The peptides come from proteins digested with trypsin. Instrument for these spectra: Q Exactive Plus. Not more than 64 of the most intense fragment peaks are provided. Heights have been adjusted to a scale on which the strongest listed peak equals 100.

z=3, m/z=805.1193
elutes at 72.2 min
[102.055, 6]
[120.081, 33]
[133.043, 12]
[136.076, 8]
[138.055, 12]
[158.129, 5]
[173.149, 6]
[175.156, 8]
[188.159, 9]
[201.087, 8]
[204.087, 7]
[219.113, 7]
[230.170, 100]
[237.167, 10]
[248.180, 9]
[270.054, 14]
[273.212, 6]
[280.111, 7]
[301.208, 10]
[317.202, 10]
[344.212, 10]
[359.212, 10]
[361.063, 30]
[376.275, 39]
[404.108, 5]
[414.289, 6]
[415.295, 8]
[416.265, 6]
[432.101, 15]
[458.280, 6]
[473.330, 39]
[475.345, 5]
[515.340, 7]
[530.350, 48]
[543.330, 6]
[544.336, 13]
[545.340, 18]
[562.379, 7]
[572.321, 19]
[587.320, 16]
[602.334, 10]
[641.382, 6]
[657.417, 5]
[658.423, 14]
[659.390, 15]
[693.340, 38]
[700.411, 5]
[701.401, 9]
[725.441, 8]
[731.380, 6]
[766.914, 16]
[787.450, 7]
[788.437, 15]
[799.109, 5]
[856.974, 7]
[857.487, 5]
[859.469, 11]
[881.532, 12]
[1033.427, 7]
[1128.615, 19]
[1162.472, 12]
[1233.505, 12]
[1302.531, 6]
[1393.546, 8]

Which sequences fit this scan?
(+229.16)-SVVADK(+229.16)TEEDGVYSVK(+229.16), probability 0.99

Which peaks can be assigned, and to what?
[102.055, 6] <imm. E>
[120.081, 33] <unknown>
[133.043, 12] <unknown>
[136.076, 8] <imm. Y>
[138.055, 12] <unknown>
[158.129, 5] <unknown>
[173.149, 6] <unknown>
[175.156, 8] <unknown>
[188.159, 9] <unknown>
[201.087, 8] <unknown>
[204.087, 7] <unknown>
[219.113, 7] <unknown>
[230.170, 100] <tag ion>
[237.167, 10] <unknown>
[248.180, 9] <unknown>
[270.054, 14] <unknown>
[273.212, 6] <unknown>
[280.111, 7] <unknown>
[301.208, 10] <unknown>
[317.202, 10] <b1>
[344.212, 10] <unknown>
[359.212, 10] <unknown>
[361.063, 30] <unknown>
[376.275, 39] <y1>
[404.108, 5] <unknown>
[414.289, 6] <unknown>
[415.295, 8] <unknown>
[416.265, 6] <b2>
[432.101, 15] <unknown>
[458.280, 6] <unknown>
[473.330, 39] <unknown>
[475.345, 5] <y2>
[515.340, 7] <b3>
[530.350, 48] <unknown>
[543.330, 6] <unknown>
[544.336, 13] <unknown>
[545.340, 18] <unknown>
[562.379, 7] <y3>
[572.321, 19] <unknown>
[587.320, 16] <unknown>
[602.334, 10] <unknown>
[641.382, 6] <unknown>
[657.417, 5] <unknown>
[658.423, 14] <unknown>
[659.390, 15] <unknown>
[693.340, 38] <unknown>
[700.411, 5] <unknown>
[701.401, 9] <b5>
[725.441, 8] <y4>
[731.380, 6] <unknown>
[766.914, 16] <b10++>
[787.450, 7] <unknown>
[788.437, 15] <unknown>
[799.109, 5] <p-H2O+++>
[856.974, 7] <y11++>
[857.487, 5] <unknown>
[859.469, 11] <unknown>
[881.532, 12] <y6>
[1033.427, 7] <unknown>
[1128.615, 19] <unknown>
[1162.472, 12] <unknown>
[1233.505, 12] <unknown>
[1302.531, 6] <unknown>
[1393.546, 8] <unknown>

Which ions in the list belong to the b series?
b1, b2, b3, b5 and b10.

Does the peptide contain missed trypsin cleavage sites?
Cleavage was missed after K6, for a total of 1.

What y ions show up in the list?
y1, y2, y3, y4, y6 and y11.